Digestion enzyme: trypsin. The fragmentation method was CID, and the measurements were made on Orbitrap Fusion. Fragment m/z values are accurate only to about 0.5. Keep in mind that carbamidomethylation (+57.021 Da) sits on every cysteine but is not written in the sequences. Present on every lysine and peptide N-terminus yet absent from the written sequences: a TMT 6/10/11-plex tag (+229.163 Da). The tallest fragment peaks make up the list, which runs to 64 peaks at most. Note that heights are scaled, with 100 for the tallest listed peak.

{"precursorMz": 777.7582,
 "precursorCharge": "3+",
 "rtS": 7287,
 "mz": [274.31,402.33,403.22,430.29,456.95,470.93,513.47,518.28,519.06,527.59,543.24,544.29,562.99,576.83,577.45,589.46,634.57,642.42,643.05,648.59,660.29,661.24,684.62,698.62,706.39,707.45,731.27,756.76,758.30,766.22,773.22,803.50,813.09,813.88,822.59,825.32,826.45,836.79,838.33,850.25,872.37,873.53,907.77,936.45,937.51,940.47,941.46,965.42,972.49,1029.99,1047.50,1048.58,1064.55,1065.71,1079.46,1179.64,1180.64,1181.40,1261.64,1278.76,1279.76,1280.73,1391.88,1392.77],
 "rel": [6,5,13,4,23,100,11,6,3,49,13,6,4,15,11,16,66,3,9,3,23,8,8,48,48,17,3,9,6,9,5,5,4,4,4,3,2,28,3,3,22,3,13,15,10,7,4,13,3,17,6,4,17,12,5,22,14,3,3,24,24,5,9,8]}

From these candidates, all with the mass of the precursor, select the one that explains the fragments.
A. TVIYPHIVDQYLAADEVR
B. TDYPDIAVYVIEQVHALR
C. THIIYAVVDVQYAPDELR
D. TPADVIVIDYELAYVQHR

A, TVIYPHIVDQYLAADEVR. Per candidate, the matched b and y ions number 28 for A, 5 for B, 1 for C and 4 for D.

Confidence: 99%
Fragment ions: 470.93 = b6²⁺; 634.57 = b9²⁺; 527.59 = b7²⁺; 706.39 = b4; 698.62 = b10²⁺; 836.79 = b12²⁺; 1279.76 = y11 isotope; 1278.76 = y11; 660.29 = y6; 1179.64 = y10; 872.37 = b13²⁺; 1029.99 = b16²⁺; 707.45 = b4 isotope; 1064.55 = y9; 589.46 = y5; 936.45 = y8; 576.83 = b8²⁺; 1180.64 = y10 isotope; 965.42 = b15²⁺; 907.77 = b14²⁺; 403.22 = y3; 1065.71 = y9 isotope; 937.51 = y8 isotope; 661.24 = y6 isotope; 940.47 = b6; 1047.50 = y9-NH3; 274.31 = y2; 518.28 = y4; 402.33 = a2; 803.50 = b5; 430.29 = b2; 941.46 = b6 isotope; 1048.58 = y9-NH3 isotope; 1261.64 = y11-NH3